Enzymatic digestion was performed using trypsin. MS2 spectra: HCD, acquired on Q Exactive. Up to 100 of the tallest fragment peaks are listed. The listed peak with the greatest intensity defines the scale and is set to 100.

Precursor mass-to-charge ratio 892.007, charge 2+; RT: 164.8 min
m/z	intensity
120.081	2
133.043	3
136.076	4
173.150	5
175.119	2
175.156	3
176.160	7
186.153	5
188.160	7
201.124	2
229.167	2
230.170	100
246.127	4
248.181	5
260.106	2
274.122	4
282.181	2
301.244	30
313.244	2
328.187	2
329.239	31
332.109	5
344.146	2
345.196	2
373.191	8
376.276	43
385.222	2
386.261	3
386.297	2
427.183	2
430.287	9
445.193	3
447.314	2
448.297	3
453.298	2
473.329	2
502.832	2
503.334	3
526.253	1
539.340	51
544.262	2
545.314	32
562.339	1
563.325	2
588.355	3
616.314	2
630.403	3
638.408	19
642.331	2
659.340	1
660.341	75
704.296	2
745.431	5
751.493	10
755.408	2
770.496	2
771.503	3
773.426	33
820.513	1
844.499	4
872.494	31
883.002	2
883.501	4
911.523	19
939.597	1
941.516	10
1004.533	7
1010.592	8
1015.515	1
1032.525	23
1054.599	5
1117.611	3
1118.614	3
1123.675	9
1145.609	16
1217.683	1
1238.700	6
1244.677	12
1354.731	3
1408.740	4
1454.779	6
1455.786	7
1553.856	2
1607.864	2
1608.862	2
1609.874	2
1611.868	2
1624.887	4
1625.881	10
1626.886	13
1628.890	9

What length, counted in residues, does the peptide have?
Number of residues: 11.

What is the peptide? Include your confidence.
(tmt)-VTDDLVC(cam)LVYK(tmt), 99%

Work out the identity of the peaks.
230.17 = whole tag | 660.34 = b4 | 539.34 = y2 | 376.28 = y1 | 773.43 = b5 | 545.31 = b3 | 872.49 = b6 | 329.24 = b1 | 301.24 = a1 | 1032.53 = b7 | 638.41 = y3 | 911.52 = y5 | 1145.61 = b8 | 1244.68 = b9 | 751.49 = y4 | 430.29 = b2 | 1123.68 = y7 | 373.19 = int. LVC(cam) | 1010.59 = y6 | 1004.53 = a7 | 1455.79 = y10 isotope | 1454.78 = y10 | 1238.70 = y8 | 332.11 = int. TDD | 745.43 = a5 | 274.12 = int. C(cam)L | 844.50 = a6 | 246.13 = int. C(cam)L-28 | 136.08 = imm. Y | 883.50 = parent-17^2+ | 133.04 = imm. C(cam) | 445.19 = int. TDDL | 1118.61 = a8 isotope | 1117.61 = a8 | 883.00 = parent-18^2+ | 755.41 = b5-18 | 260.11 = int. VC(cam) | 328.19 = int. DLV | 344.15 = int. DDL | 642.33 = b4-18 | 562.34 = y7^2+

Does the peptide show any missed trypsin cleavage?
There are none.

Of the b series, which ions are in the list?
b1, b2, b3, b4, b5, b6, b7, b8 and b9.